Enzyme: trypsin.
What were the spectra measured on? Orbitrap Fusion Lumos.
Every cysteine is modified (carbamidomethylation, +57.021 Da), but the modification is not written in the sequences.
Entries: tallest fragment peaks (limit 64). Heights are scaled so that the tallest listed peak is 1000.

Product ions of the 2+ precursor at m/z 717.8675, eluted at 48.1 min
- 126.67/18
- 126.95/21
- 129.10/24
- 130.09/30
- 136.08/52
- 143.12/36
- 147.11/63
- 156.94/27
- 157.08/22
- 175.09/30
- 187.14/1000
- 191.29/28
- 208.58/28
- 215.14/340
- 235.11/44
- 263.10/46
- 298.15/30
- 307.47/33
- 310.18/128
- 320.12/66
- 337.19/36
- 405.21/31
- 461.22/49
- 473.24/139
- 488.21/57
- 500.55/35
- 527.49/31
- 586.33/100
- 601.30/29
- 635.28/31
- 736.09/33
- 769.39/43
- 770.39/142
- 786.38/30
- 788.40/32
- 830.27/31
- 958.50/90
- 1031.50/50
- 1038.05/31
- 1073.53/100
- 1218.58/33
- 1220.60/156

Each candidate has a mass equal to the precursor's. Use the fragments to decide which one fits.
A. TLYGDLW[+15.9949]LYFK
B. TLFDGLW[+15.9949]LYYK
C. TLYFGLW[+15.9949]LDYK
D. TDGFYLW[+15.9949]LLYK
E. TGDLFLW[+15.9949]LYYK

B (TLFDGLW[+15.9949]LYYK).

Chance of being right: 0.90
Peak annotations: {"129.10": "y1-H2O", "130.09": "y1-NH3", "136.08": "imm. Y", "147.11": "y1", "187.14": "a2", "215.14": "b2", "235.11": "int(FD-CO)", "263.10": "int(FD)", "310.18": "y2", "320.12": "int(FDG)", "473.24": "y3", "488.21": "int(DGLW[+15.9949])", "586.33": "y4", "788.40": "y5", "958.50": "y7", "1073.53": "y8", "1220.60": "y9"}